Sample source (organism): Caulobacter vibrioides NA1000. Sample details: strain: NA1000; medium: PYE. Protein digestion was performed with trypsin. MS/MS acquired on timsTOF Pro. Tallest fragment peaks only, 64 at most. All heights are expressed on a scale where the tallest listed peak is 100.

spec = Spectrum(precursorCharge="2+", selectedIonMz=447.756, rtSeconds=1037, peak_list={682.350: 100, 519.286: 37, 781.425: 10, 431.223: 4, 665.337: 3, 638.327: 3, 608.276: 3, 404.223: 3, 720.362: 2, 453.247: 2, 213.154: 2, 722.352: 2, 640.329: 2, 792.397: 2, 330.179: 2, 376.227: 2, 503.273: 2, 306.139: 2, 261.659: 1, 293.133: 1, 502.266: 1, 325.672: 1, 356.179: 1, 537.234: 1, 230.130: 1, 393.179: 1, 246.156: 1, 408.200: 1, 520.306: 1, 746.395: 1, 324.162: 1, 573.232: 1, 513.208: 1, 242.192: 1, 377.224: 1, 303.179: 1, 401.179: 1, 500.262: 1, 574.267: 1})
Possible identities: {"LVYATTAR": "95%"}
PTMs: none; Calculated mass: 893.4971 Da; Explained intensity: 77%; Backbone bonds with an ion: 4 of 7; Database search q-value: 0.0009; Source protein: LasT-family rRNA methylase (CCNA_02605, A0A0H3CB27); Organism: Caulobacter vibrioides; Residues whose order the peaks leave open: A4-T6, A7-R8
Assignments:
246.16  y2
519.29  y5
682.35  y6
781.43  y7
376.23  b3
330.18  y3-NH3
431.22  y4-NH3
502.27  y5-NH3
665.34  y6-NH3